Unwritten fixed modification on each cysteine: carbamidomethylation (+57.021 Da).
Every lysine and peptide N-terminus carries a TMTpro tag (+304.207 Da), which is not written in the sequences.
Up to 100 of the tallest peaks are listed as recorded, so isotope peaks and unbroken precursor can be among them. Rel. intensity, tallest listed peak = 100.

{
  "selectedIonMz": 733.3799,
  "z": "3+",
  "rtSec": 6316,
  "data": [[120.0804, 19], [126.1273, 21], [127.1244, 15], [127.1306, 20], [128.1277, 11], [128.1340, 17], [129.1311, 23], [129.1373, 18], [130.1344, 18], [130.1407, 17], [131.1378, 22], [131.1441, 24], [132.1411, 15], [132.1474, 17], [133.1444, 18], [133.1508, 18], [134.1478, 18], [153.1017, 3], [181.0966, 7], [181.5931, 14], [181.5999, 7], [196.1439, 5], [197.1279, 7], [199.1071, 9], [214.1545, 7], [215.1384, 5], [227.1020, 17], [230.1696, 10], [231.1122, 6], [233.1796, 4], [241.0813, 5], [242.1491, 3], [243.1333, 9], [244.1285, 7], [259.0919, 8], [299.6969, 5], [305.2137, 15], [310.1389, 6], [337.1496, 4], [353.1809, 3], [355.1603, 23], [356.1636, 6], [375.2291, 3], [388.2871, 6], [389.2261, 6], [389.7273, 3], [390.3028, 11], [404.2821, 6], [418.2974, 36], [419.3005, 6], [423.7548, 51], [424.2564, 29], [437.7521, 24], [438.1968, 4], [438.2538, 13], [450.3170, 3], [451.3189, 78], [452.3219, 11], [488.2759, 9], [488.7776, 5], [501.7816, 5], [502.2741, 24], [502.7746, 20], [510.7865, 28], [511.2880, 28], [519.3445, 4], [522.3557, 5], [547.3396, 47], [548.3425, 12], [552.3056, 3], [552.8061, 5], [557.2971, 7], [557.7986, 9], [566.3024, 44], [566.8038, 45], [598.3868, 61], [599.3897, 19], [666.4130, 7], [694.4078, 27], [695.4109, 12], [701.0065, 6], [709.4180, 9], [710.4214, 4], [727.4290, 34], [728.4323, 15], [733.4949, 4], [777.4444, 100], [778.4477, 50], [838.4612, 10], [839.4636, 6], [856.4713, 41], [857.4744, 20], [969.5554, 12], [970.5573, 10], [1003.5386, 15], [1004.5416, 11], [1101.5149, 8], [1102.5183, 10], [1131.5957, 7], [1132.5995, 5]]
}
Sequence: IEFT(ph)PEQIEEFK (0.99)
PTMs: phosphorylation on T4
Formula: C86[13C]14H155N16[15N]4O32P
Theoretical neutral mass: 2197.1205 Da
Intensity explained: 70%
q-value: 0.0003
From protein: Myosin light chain 3 (Myl3, P09542)
Position in protein: 53-64
Protein's organism: Mus musculus
Peak assignments: 120.0804 imm F; 126.1273 tag reporter; 127.1244 tag reporter; 127.1306 tag reporter; 128.1277 tag reporter; 128.1340 tag reporter; 129.1311 tag reporter; 129.1373 tag reporter; 130.1344 tag reporter; 130.1407 tag reporter; 131.1378 tag reporter; 131.1441 tag reporter; 132.1411 tag reporter; 132.1474 tag reporter; 133.1444 tag reporter; 133.1508 tag reporter; 134.1478 tag reporter; 199.1071 int. PE-CO; 214.1545 int. QI-CO; 215.1384 int. IE-CO; 227.1020 int. PE; 241.0813 int. EE-H2O; 242.1491 int. QI; 243.1333 int. IE; 259.0919 int. EE; 299.6969 y2^2; 305.2137 tag ion; 337.1496 int. PEQ-H2O; 355.1603 int. PEQ; 356.1636 int. PEQ isotope; 390.3028 a1; 418.2974 b1; 419.3005 b1 isotope; 451.3189 y1; 452.3219 y1 isotope; 519.3445 a2; 547.3396 b2; 548.3425 b2 isotope; 598.3868 y2; 599.3897 y2 isotope; 666.4130 a3; 694.4078 b3; 695.4109 b3 isotope; 709.4180 y3-H2O; 710.4214 y3-H2O isotope; 727.4290 y3; 728.4323 y3 isotope; 777.4444 b4-H3PO4; 778.4477 b4-H3PO4 isotope; 838.4612 y4-H2O; 839.4636 y4-H2O isotope; 856.4713 y4; 857.4744 y4 isotope; 969.5554 y5; 970.5573 y5 isotope; 1003.5386 b6-H3PO4; 1004.5416 b6-H3PO4 isotope; 1101.5149 b6; 1102.5183 b6 isotope; 1131.5957 b7-H3PO4; 1132.5995 b7-H3PO4 isotope

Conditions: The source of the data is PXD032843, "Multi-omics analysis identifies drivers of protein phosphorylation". The sample under study is from Mus musculus. The sample: strain: Collaborative Cross strains (mixed in multiplex); material: heart; treatment: fasted 6 hours; extract: Fe-NTA phosphopeptide enrichment; multiplexed samples: male and female mice of 58 Collaborative Cross strains plus pooled reference. The digestion used trypsin. Fragment ions were generated by HCD.